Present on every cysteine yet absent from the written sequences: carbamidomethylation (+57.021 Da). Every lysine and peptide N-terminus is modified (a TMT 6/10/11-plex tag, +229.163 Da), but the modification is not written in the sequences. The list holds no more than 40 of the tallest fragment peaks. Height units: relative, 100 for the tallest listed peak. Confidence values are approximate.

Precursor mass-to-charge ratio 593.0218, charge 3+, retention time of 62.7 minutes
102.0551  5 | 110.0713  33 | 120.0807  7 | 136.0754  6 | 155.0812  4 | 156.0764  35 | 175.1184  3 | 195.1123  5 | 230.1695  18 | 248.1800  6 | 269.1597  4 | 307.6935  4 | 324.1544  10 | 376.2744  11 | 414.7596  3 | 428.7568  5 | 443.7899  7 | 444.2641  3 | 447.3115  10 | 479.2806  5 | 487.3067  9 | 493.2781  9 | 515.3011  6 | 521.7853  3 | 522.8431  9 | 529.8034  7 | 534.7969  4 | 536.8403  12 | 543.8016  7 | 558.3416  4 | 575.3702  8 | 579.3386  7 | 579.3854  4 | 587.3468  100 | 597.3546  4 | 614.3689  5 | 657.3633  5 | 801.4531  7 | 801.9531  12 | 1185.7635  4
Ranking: {"ALKDSVLPPEIH": 0.99}
Modifications: only the fixed ones
Monoisotopic mass: 1776.0551 Da
Precursor error: -6.5 ppm
Intensity explained: 59%
Bond coverage: 6 of 11
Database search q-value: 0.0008
From protein: Immunity-related GTPase family M protein 3 (Igtp, Q9DCE9)
Order taken from the database: A1-D4, P8-E10
Fragment annotation: 102.0551 = imm(E), 110.0713 = imm(H), 156.0764 = y1, 195.1123 = internal-PP, 230.1695 = whole tag, 269.1597 = y2, 324.1544 = internal-PPE, 443.7899 = b4++, 487.3067 = b5++, 536.8403 = b6++, 587.3468 = precursor-NH3+++, 1185.7635 = b7

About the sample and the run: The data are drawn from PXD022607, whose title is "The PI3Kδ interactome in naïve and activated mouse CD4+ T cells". Sample from Mus musculus. Experimental condition: material: CD4+ T cell blasts; extract: streptavidin affinity purification; mixed: p110δ-AviTag vs control pull-down, unstimulated vs TCR-stimulated. Cleavage enzyme: trypsin. Instrument and fragmentation method: Q Exactive Plus, HCD.